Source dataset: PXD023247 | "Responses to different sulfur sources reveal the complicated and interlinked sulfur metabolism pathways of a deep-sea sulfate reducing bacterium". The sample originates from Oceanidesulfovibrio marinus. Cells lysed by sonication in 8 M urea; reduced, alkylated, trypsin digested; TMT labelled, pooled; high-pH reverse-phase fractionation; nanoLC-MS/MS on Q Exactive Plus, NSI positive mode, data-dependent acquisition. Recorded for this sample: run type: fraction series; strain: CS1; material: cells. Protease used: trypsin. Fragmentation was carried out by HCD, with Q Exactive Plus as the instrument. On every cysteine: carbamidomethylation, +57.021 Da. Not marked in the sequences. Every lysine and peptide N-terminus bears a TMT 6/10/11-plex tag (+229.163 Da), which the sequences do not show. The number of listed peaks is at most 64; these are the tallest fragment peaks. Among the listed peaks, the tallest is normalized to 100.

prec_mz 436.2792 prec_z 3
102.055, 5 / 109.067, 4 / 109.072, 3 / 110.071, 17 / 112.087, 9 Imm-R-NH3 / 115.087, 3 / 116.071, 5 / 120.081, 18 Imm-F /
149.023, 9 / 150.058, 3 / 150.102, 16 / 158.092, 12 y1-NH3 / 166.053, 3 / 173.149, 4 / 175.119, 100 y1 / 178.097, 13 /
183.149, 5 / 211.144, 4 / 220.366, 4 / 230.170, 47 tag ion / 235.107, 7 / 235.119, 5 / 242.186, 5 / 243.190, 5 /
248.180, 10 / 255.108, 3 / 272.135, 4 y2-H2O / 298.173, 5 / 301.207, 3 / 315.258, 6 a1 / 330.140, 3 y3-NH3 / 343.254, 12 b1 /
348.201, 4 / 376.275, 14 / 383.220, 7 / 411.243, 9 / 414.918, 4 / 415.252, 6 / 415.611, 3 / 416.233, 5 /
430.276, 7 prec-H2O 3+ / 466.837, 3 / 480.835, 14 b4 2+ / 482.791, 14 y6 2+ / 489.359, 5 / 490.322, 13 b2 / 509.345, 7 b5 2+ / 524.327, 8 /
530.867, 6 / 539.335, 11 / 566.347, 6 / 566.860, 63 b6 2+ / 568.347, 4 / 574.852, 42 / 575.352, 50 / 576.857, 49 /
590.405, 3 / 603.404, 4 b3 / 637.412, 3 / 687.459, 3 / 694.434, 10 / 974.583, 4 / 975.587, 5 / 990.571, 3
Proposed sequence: LFLKGDR, secure
PTMs: only the fixed ones | Calculated mass: 1305.8175 Da | Mass error: -1.3 ppm | Bond coverage: 6 of 6 | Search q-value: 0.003 | From protein: Small ribosomal subunit protein uS4 (rpsD, A0A6P1ZCP6) | Location: 19-25 | Protein's organism: Oceanidesulfovibrio marinus